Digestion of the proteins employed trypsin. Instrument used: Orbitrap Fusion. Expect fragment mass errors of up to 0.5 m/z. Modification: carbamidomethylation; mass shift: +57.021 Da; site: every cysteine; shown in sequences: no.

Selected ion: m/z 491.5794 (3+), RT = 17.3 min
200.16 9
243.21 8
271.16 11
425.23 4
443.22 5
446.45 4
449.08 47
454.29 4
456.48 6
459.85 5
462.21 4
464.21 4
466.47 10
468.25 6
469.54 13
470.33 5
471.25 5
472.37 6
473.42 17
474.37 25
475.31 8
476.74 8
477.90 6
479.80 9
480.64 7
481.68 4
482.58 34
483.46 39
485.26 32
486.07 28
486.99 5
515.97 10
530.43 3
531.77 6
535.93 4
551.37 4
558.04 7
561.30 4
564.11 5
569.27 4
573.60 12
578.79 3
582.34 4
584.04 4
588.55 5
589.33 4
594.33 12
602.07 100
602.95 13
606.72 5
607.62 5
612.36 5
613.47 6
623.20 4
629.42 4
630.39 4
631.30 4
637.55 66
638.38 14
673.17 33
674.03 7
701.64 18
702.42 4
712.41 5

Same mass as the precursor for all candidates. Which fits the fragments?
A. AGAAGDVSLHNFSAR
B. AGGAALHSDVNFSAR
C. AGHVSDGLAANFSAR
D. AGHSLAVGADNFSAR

Answer: A

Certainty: 99%
Annotation: 602.07 -> y11++, 637.55 -> y12++, 449.08 -> y13+++, 673.17 -> y13++, 701.64 -> y14++, 594.33 -> y5, 573.60 -> y10++, 271.16 -> b4, 466.47 -> y8++, 515.97 -> y9++, 200.16 -> b3, 443.22 -> b6, 629.42 -> b8